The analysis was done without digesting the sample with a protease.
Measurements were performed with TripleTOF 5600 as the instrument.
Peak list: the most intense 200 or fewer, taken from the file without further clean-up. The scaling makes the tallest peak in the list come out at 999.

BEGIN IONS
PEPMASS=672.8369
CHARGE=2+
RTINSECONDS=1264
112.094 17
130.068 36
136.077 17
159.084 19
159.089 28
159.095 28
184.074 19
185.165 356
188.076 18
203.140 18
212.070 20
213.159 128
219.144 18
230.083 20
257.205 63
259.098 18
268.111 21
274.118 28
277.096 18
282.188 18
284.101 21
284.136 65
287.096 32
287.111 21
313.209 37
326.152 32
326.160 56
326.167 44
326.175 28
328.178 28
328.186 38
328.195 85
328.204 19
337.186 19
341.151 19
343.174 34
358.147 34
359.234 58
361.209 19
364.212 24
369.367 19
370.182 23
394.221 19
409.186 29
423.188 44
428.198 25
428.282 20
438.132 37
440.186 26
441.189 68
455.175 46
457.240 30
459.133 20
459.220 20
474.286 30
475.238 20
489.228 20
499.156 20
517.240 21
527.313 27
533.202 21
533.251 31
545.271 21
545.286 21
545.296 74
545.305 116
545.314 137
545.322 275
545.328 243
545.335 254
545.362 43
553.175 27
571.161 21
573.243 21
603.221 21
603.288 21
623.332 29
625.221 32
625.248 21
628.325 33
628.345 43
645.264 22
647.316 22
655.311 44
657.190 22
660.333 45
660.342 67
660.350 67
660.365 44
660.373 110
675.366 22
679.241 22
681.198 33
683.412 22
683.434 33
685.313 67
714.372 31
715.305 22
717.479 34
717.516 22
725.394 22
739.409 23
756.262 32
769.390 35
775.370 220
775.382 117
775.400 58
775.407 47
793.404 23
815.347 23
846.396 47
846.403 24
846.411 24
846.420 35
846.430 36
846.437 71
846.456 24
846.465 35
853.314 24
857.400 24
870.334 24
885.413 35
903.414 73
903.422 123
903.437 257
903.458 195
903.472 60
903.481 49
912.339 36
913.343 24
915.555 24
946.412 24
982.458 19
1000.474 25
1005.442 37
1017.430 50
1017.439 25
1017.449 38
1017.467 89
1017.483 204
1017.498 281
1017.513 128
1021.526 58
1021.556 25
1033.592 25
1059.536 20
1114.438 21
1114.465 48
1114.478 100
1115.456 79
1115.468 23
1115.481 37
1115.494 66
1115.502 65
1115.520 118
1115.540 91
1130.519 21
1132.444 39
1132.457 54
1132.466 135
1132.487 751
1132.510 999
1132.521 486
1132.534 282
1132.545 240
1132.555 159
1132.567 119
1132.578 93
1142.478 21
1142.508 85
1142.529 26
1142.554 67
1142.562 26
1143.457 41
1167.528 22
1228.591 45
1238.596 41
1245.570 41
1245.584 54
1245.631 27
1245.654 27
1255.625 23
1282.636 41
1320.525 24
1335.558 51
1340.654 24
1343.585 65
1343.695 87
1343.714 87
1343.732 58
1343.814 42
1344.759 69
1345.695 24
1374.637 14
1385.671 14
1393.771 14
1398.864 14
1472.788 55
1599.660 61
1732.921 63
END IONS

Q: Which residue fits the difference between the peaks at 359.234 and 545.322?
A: Taking the difference yields 186.088, in agreement with tryptophan (W), residue mass 186.079.

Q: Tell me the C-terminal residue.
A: Alanine, i.e. A.

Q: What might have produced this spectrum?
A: VIDNGADDWRIA
Est. probability: 0.99

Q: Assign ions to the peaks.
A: [(159.089, "immonium W"), (185.165, "a2"), (203.140, "y2"), (213.159, "b2"), (287.096, "DNG internal"), (328.186, "b3"), (359.234, "y3"), (527.313, "y4-H2O"), (545.322, "y4"), (573.243, "DDWR internal"), (628.325, "b11^2+"), (660.350, "y5"), (685.313, "b7"), (775.370, "y6"), (846.420, "y7"), (885.413, "y8-H2O"), (903.437, "y8"), (1000.474, "y9-NH3"), (1017.467, "y9"), (1114.478, "y10-H2O"), (1115.456, "y10-NH3"), (1115.468, "y10-H2O iso1"), (1115.481, "y10-H2O iso1"), (1132.510, "y10"), (1142.508, "b10"), (1228.591, "y11-NH3"), (1238.596, "b11-NH3"), (1245.584, "y11"), (1255.625, "b11")]

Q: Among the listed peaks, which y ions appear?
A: y2, y3, y4, y5, y6, y7, y8, y9, y10 and y11.

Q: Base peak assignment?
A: Ion y10 is the peak at m/z 1132.510: the last 10 residues (DNGADDWRIA), charge 1+.

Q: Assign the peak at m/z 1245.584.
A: The ion at m/z 1245.584 is y11, corresponding to the last 11 residues (IDNGADDWRIA), charge 1+.

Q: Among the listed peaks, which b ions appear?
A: b2, b3, b7, b10 and b11.